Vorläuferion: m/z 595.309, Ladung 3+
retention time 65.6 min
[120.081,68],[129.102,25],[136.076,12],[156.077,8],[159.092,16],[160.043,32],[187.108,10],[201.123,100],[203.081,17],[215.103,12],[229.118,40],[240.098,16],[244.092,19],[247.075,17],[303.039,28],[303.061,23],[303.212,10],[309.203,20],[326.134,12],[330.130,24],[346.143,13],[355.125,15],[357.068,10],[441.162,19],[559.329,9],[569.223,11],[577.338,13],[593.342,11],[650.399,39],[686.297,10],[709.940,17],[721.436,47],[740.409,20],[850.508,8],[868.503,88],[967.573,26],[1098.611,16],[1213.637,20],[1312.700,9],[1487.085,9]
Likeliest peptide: VEQDVDMVFASFIRK
Assignment confidence: 99%
Alternatives: none close
Elemental formula: C80H126N20O24S; Calculated monoisotopic mass: 1782.8975 Da; Bonds covered: 9 of 14; Protein: Pyruvate kinase PKM (PKM, P14618); Residues: 233-247; Protein's organism: Homo sapiens; Neutral mass: 1782.905 Da
Labelled peaks: y2 (303.212), y5 (650.399), y6 (721.436), y7 (868.503), y8 (967.573), y9 (1098.611), y10 (1213.637), y11 (1312.700), b2 (229.118), b6 (686.297), y1-H2O (129.102), a2 (201.123), DV-CO internal (187.108), DV internal (215.103), QD internal (244.092), DM internal (247.075), DVD internal (330.130), VDM internal (346.143), immonium F (120.081)

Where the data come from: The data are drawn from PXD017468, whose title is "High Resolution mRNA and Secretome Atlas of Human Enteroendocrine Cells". The material is from Homo sapiens. Recorded for this sample: material: organoid conditioned medium; treatment: forskolin; dose: 10 µM; time: 24 h secretion after 5 days differentiation; extract: 10 kDa filtrate, endogenous peptides. The digest was prepared with trypsin. Instrument: Q Exactive HF (fragmentation by HCD).